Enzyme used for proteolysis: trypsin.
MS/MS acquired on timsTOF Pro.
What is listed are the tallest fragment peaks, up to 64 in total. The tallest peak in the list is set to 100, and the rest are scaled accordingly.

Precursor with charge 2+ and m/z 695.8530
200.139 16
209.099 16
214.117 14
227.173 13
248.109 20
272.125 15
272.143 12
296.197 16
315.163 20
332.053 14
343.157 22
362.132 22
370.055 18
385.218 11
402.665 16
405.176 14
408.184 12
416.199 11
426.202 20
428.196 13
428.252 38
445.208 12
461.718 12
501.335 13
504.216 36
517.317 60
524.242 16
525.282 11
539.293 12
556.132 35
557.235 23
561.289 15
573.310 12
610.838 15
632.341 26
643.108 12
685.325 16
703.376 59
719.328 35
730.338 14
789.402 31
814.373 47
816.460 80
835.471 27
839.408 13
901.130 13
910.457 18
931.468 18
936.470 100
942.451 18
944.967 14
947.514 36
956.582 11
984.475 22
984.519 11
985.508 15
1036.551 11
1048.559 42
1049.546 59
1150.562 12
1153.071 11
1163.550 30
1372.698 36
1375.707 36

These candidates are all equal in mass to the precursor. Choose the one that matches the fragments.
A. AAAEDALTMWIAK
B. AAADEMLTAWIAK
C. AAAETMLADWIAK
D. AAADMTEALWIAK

The answer is C. Per candidate, the matched b and y ions number 4 for A, 2 for B, 8 for C and 2 for D.

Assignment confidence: very high, 99%
Ions assigned: 200.139 -> y2-H2O; 214.117 -> b3; 272.125 -> int AAE; 343.157 -> b4; 426.202 -> b5-H2O; 517.317 -> y4; 557.235 -> b6-H2O; 632.341 -> y5; 703.376 -> y6; 816.460 -> y7; 947.514 -> y8; 1048.559 -> y9